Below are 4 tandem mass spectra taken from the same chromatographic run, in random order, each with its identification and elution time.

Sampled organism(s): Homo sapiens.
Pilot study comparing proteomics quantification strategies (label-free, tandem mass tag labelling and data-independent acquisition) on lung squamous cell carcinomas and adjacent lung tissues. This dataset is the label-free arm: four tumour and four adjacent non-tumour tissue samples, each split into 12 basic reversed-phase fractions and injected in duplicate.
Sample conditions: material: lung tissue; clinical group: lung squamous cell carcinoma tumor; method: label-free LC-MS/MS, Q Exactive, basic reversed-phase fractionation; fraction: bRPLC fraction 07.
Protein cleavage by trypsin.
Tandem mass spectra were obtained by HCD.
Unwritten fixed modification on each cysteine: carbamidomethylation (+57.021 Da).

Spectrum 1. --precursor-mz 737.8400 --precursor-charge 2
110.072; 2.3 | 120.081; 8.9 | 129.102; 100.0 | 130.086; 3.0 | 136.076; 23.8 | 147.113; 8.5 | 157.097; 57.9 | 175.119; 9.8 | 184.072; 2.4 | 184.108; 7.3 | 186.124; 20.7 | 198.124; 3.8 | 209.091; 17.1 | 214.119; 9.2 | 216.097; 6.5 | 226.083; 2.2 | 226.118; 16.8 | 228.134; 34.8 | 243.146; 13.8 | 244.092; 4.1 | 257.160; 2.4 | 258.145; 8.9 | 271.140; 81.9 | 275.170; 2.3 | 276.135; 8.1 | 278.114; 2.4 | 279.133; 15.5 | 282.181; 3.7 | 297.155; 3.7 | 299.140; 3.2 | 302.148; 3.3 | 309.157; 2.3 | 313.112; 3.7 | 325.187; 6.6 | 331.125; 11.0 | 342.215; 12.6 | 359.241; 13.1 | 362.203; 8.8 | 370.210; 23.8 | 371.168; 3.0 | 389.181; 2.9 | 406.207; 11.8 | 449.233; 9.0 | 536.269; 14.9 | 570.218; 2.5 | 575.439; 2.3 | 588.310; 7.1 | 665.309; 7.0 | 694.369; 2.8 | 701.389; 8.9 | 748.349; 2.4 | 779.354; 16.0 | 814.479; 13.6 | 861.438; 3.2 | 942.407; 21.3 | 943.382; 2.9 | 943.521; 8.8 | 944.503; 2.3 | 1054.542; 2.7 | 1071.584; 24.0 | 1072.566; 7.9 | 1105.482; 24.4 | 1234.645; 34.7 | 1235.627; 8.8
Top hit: [+43.0058]-INVYYNESSSQK
Match probability: 90%
Ion assignments: y1 147.113, y2 275.170, y3 362.203, y4 449.233, y5 536.269, y6 665.309, y7 779.354, y8 942.407, y9 1105.482, b1 157.097, b2 271.140, b3 370.210, y1-NH3 130.086, y2-H2O 257.160, y2-NH3 258.145, a1 129.102, a2 243.146, a3 342.215, int. NV-CO 186.124, int. NV 214.119, int. SQ 216.097, int. NE-H2O 226.083, int. NE 244.092, int. YN 278.114, int. NES-H2O 313.112, int. NES 331.125, int. YYNE 570.218, imm Y 136.076
tR = 33.8 min

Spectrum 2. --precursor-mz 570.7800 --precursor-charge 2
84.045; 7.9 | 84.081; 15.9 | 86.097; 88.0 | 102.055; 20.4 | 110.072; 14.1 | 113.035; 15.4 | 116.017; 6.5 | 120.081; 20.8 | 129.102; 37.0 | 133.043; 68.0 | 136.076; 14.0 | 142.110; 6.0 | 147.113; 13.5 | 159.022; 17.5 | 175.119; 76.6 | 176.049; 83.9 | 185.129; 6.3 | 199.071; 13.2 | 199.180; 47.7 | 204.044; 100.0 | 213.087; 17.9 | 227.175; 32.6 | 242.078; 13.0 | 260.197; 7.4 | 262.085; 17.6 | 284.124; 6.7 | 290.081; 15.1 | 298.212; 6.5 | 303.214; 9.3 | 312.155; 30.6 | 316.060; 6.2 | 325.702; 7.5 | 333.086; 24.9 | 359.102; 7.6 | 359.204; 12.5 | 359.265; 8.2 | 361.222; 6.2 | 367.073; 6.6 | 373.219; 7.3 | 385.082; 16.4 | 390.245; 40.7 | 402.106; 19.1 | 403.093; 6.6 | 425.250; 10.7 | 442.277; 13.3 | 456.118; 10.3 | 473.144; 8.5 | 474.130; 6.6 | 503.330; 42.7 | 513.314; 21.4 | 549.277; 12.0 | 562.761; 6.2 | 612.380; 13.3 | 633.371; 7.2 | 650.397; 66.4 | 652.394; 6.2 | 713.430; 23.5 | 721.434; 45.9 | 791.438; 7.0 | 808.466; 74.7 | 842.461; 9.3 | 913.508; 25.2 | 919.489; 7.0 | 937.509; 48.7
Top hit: [+43.0058]-CESAFLSKR
Match probability: 99%
Ion assignments: y1 175.119, y2 303.214, y3 390.245, y4 503.330, y5 650.397, y5 2+ 325.702, y6 721.434, y6 2+ 361.222, y7 808.466, y8 937.509, b1 204.044, b2 333.086, y3-NH3 373.219, y5-NH3 633.371, y7-NH3 791.438, b3-H2O 402.106, b4-H2O 473.144, a1 176.049, imm E-H2O 84.045, imm K-NH3 84.081, imm L/I 86.097, imm E 102.055, imm F 120.081, imm C(cam) 133.043
tR = 21.7 min

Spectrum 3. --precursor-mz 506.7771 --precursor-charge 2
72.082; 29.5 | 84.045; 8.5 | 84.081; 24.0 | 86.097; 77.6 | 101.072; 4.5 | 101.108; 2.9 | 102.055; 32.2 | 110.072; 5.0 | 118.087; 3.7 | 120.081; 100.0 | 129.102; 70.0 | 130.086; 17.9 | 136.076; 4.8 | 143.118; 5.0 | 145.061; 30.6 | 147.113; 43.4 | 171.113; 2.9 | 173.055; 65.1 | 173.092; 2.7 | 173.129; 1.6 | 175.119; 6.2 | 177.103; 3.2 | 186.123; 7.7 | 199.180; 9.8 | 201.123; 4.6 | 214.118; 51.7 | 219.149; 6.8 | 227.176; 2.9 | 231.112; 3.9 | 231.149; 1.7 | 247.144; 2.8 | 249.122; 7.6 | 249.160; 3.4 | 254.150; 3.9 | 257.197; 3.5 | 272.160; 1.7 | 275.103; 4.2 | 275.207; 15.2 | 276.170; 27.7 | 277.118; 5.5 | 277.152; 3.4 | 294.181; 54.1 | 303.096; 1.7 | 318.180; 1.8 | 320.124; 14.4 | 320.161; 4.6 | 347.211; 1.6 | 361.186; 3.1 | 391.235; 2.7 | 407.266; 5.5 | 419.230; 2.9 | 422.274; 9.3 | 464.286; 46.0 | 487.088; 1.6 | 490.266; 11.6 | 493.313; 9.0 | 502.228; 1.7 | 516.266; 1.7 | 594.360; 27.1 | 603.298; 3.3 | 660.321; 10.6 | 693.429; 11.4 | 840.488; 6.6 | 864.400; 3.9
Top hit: [+43.0058]-EFVTAFKK
Match probability: 99%
Ion assignments: y1 147.113, y2 275.207, y3 422.274, y4 493.313, y5 594.360, y6 693.429, b1 173.055, b2 320.124, y1-H2O 129.102, y1-NH3 130.086, y2-H2O 257.197, b4-H2O 502.228, a1 145.061, int. TA 173.092, int. VT-CO 173.129, int. VT 201.123, int. FV-CO 219.149, int. FV 247.144, int. VTA-H2O 254.150, int. VTA 272.160, int. FK 276.170, int. TAF 320.161, int. FVTA 419.230, imm V 72.082, imm E-H2O 84.045, imm K-NH3 84.081, imm K 101.108, imm E 102.055, imm F 120.081
tR = 30.8 min

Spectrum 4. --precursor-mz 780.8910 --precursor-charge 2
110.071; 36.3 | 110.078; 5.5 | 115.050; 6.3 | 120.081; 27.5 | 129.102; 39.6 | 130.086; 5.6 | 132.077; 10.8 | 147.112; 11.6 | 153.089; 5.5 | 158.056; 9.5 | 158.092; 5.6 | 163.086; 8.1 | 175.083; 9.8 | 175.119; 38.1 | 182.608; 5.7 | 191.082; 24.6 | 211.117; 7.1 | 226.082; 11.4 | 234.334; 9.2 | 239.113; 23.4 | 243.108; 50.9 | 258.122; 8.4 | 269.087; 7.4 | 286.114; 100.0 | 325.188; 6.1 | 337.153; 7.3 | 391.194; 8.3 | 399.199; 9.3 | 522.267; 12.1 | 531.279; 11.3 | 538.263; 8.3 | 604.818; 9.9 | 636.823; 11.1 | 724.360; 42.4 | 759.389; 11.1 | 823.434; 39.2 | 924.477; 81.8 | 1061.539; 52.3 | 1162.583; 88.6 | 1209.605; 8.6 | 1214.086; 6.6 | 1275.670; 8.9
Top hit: [+43.0058]-NQITHTVSVFSER
Match probability: 99%
Ion assignments: y1 175.119, y3 391.194, y4 538.263, y6 724.360, y7 823.434, y8 924.477, y9 1061.539, y10 1162.583, y11 1275.670, b1 158.056, b2 286.114, b3 399.199, y1-NH3 158.092, y9-H2O 2+ 522.267, b2-NH3 269.087, a2 258.122, int. TH-CO 211.117, int. TH 239.113, imm H 110.071, imm F 120.081
tR = 35.0 min